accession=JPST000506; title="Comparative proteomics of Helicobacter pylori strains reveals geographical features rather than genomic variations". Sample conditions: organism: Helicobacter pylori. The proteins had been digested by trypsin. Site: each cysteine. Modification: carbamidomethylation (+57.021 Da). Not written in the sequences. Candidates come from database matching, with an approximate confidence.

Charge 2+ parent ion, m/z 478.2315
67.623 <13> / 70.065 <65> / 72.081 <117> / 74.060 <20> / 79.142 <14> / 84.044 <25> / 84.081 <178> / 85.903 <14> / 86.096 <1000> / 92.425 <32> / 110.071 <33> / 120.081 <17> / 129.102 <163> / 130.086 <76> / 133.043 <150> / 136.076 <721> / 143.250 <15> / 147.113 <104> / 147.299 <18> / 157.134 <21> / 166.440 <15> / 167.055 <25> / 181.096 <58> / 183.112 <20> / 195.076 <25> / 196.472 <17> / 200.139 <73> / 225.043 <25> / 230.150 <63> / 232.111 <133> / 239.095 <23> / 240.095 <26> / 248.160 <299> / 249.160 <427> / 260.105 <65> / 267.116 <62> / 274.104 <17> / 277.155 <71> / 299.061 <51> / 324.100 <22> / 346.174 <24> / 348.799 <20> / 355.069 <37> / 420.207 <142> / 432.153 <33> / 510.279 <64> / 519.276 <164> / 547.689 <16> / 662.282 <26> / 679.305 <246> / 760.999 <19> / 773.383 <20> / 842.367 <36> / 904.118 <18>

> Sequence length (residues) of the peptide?
8 residues.

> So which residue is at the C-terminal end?
It is lysine (K).

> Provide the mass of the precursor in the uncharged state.
M = (m/z − 1.00728) × 2 = 954.448 Da.

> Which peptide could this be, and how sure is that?
LYCVGDTK
Match probability: 99%

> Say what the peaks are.
72.081 = immonium V, 74.060 = immonium T, 84.081 = immonium K-NH3, 86.096 = immonium L/I, 129.102 = y1-H2O, 130.086 = y1-NH3, 133.043 = immonium C(cam), 136.076 = immonium Y, 147.113 = y1, 230.150 = y2-H2O, 232.111 = internal CV-CO, 248.160 = y2, 249.160 = a2, 260.105 = internal CV, 274.104 = internal GDT, 277.155 = b2, 324.100 = internal YC, 420.207 = y4, 432.153 = internal CVGD, 519.276 = y5, 662.282 = y6-NH3, 679.305 = y6, 842.367 = y7

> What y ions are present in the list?
y1, y2, y4, y5, y6 and y7.

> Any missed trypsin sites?
None were missed.

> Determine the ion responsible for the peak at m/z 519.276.
The m/z 519.276 peak is y5, meaning the last 5 residues (VGDTK), charge 1+.

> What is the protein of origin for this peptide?
DNA-protecting protein DprA (dprA, A0A7Z6SRD8, Helicobacter pylori), residues 31 to 38; number of other genes with the same peptide: 11.